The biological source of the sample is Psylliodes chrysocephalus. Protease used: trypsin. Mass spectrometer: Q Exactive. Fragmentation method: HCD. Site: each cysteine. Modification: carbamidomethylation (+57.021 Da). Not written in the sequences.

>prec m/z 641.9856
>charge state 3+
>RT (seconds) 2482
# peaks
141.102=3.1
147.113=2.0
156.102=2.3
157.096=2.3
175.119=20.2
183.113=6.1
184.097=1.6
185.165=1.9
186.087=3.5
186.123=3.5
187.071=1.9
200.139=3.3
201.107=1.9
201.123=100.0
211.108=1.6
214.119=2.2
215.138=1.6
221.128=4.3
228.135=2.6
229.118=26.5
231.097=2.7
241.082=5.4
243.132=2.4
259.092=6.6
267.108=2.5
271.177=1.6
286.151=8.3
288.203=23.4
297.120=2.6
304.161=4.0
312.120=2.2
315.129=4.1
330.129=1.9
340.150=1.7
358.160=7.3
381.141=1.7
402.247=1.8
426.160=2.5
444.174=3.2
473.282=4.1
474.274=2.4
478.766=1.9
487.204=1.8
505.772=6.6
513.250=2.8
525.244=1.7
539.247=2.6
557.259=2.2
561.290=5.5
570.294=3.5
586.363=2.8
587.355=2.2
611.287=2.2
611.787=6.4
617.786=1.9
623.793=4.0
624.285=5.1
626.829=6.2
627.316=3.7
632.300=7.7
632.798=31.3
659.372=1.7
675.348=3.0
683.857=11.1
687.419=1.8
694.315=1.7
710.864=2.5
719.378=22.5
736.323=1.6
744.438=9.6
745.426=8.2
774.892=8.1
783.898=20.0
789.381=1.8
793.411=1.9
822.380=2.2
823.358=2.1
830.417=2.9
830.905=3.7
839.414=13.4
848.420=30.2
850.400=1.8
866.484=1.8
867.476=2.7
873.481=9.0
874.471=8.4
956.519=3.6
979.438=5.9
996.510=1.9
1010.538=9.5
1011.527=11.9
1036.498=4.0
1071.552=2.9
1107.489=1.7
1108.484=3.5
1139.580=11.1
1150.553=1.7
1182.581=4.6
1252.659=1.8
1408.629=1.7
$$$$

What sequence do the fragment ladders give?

In neutral form, the 3+ precursor at m/z 641.9856 has a mass of 1922.935 Da.

y ladder from the C-terminus, baseline water + proton = 19.018:
y1 175.119: +156.101 = R
y2 288.203: +113.084 = L/I
y3 402.247: +114.044 = N
y4 473.282: +71.035 = A
y5 586.363: +113.081 = L/I
y6 687.419: +101.056 = T
y7 744.438: +57.019 = G
y8 873.481: +129.043 = E
y9 1010.538: +137.057 = H
y10 1139.580: +129.042 = perhaps E
y11 1252.659: +113.079 = L/I
Subtracting the last y ion from MH+: 671.28 = residues not identified by this step

b ions read from the N-terminal end; the starting point is a proton (1.007):
b2 229.118: +228.111 = a gap that could be D + L/I, or E + V, or M + P
b3 358.160: +129.042 = E
b4 487.204: +129.044 = E

The complement of y 1252.659 lies 185.09 from b 487.204: a gap that could be A + N, or G + Q

Combined: [228.111]EE[185.09]L[129.042]HEGTLANLR. These steps give only the mass of each gap. Each L may be isoleucine.

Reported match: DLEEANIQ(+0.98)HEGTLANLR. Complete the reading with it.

DL weighs 228.111, for the gap of 228.111.
AN weighs 185.080, for the gap of 185.09.
Q(+0.98) weighs 129.043, for the gap of 129.042.
Whole peptide: calculated 1922.933 Da, measured 1922.935.

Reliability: 99%
What each peak is: {"175.119": "y1", "288.203": "y2", "402.247": "y3", "473.282": "y4", "586.363": "y5", "687.419": "y6", "744.438": "y7", "873.481": "y8", "1010.538": "y9", "505.772": "y9(2+)", "1139.580": "y10", "570.294": "y10(2+)", "1252.659": "y11", "626.829": "y11(2+)", "683.857": "y12(2+)", "719.378": "y13(2+)", "783.898": "y14(2+)", "848.420": "y15(2+)", "229.118": "b2", "358.160": "b3", "487.204": "b4", "271.177": "y2-NH3", "561.290": "y10-H2O(2+)", "675.348": "y12-NH3(2+)", "710.864": "y13-NH3(2+)", "774.892": "y14-H2O(2+)", "839.414": "y15-H2O(2+)", "211.108": "b2-H2O", "340.150": "b3-H2O", "201.123": "a2", "186.087": "int. AN", "187.071": "int. EG", "200.139": "int. NI-CO", "215.138": "int. TL", "228.135": "int. NI", "231.097": "int. EE-CO", "241.082": "int. EE-H2O", "243.132": "int. LE", "259.092": "int. EE", "267.108": "int. Q(+0.98)H", "297.120": "int. EAN-H2O", "312.120": "int. EEA-H2O", "315.129": "int. EAN", "330.129": "int. EEA", "444.174": "int. EEAN"}